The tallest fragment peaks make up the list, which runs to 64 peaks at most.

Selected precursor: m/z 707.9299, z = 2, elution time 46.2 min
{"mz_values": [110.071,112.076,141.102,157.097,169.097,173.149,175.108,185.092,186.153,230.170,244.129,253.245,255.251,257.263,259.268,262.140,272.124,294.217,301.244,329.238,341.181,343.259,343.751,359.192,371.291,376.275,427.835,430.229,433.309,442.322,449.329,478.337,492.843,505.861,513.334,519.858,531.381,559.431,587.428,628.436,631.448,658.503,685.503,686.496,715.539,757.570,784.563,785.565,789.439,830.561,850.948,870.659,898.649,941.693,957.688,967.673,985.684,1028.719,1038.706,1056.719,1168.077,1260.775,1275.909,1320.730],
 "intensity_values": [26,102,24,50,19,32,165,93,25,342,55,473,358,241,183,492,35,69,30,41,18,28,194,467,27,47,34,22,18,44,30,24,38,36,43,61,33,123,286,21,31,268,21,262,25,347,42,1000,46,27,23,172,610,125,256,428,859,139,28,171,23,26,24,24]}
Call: (tmt)-VLMESIHK(tmt) - 90%
Chemical formula: C58[13C]8H113N13[15N]2O16S
Theoretical neutral mass: 1413.8420 Da
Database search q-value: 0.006
Order not fixed by the main ion series: M3-S5
What each peak is: 110.071 = imm H, 230.170 = intact tag, 301.244 = a1, 329.238 = b1, 376.275 = y1, 442.322 = b2, 513.334 = y2, 789.439 = b5

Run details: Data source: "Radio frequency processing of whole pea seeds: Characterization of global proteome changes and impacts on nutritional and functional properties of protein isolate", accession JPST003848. Biological source: Lathyrus oleraceus subsp. oleraceus. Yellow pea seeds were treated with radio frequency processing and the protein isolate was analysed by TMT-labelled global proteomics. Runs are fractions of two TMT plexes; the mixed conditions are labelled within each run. Recorded for this sample: material: seed protein isolate. Digestion of the proteins employed trypsin. Analysis was carried out on Q Exactive.